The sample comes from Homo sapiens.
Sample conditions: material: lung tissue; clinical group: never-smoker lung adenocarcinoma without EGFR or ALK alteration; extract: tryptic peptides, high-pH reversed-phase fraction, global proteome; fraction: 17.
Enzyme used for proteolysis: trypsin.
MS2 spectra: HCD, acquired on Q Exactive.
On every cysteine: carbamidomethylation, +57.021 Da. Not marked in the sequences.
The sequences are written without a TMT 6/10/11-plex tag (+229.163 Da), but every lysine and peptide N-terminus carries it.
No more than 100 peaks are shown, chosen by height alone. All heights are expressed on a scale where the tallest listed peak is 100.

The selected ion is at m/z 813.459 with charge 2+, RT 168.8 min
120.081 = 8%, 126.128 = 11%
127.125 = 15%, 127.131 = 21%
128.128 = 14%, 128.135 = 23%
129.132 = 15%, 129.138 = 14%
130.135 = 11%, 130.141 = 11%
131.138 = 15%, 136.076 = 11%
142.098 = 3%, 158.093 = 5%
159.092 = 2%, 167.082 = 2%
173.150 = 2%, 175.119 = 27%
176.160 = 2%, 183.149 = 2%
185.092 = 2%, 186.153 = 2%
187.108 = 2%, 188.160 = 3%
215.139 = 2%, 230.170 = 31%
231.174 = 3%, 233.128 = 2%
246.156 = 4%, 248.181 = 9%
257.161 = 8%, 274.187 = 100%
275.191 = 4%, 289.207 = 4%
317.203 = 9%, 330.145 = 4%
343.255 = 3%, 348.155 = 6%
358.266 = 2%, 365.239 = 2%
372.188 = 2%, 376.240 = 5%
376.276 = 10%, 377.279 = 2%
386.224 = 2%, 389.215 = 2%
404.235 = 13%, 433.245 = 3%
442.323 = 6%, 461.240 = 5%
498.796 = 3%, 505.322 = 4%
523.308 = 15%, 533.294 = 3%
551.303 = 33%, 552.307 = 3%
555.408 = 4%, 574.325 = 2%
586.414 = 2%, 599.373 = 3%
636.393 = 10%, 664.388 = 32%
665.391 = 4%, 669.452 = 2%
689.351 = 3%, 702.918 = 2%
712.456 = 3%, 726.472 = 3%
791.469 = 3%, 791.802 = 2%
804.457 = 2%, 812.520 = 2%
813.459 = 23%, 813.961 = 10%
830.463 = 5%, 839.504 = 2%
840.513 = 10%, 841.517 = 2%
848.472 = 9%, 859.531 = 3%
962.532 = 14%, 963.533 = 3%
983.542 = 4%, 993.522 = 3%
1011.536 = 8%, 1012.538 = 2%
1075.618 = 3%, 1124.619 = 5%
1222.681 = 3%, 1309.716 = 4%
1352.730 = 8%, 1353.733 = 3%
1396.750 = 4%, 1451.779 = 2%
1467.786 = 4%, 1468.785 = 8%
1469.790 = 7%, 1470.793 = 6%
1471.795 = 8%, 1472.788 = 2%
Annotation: 120.081 imm. F, 126.128 reporter ion, 127.125 reporter ion, 127.131 reporter ion, 128.128 reporter ion, 128.135 reporter ion, 129.132 reporter ion, 129.138 reporter ion, 130.135 reporter ion, 130.141 reporter ion, 131.138 reporter ion, 136.076 imm. Y, 158.093 y1-NH3, 167.082 internal PS-H2O, 175.119 y1, 185.092 internal PS, 230.170 intact tag, 231.174 intact tag iso1, 257.161 y2-NH3, 274.187 y2, 275.191 y2 iso1, 289.207 a1, 317.203 b1, 330.145 internal PSY-H2O, 348.155 internal PSY, 372.188 y3-NH3, 376.240 a2, 386.224 b2-H2O, 389.215 y3, 404.235 b2, 433.245 y7(2+), 461.240 internal LPSY, 523.308 a3, 533.294 b3-H2O, 551.303 b3, 552.307 b3 iso1, 574.325 internal PSYII, 636.393 a4, 664.388 b4, 665.391 b4 iso1, 689.351 internal PSYIID, 804.457 p-H2O(2+), 813.459 p(2+), 813.961 p(2+) iso1, 830.463 b6-H2O, 848.472 b6, 962.532 y8, 963.533 y8 iso1, 983.542 a7, 993.522 b7-H2O, 1011.536 b7, 1012.538 b7 iso1, 1075.618 y9, 1124.619 b8, 1222.681 y10, 1309.716 y11, 1352.730 b10, 1353.733 b10 iso1
Proposed sequence: SSFLPSYIIDVR, confident
Cleavages seen: 11 of 11 | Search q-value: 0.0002 | Taxon: Homo sapiens | Precursor neutral mass: 1624.903 Da | Residues whose order the peaks leave open: none